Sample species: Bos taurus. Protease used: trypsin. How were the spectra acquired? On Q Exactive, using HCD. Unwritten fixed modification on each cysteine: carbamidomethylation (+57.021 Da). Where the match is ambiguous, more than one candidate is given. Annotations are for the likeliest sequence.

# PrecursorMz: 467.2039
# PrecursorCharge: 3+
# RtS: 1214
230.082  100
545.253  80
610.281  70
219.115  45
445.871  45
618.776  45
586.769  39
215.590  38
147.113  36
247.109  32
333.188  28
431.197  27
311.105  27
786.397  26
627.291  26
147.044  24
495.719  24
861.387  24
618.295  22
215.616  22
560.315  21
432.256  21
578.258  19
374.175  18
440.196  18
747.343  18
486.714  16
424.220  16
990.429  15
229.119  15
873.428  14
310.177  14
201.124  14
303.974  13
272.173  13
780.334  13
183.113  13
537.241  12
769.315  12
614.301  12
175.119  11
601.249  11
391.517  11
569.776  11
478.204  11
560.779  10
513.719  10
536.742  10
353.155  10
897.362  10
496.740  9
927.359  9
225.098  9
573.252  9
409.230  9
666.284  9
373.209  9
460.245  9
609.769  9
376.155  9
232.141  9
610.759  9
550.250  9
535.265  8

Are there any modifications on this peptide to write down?
Yes. Modification entry: oxidation on M2.

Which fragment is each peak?
147.11: y1, 310.18: y2, 424.22: y3, 610.28: y5, 747.34: y6, 374.18: y6 2+, 861.39: y7, 431.20: y7 2+, 990.43: y8, 495.72: y8 2+, 545.25: y9 2+, 618.78: y10 2+, 311.11: b2, 486.71: y8-H2O 2+, 536.74: y9-NH3 2+, 586.77: y10-CH4SO 2+, 609.77: y10-H2O 2+, 247.11: b2-CH4SO, 445.87: prec-CH4SO 3+, 376.16: int(M[Oxidation]VE), 537.24: y9-NH3 2+ 13C

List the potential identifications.
YM[Oxidation]VENHGENYK, probability 0.99

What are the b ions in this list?
b2.

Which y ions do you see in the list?
y1, y2, y3, y5, y6, y7, y8, y9 and y10.

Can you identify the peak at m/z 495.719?
The peak at m/z 495.719 is the ion y8 2+, which here means the last 8 residues (ENHGENYK), charge 2+.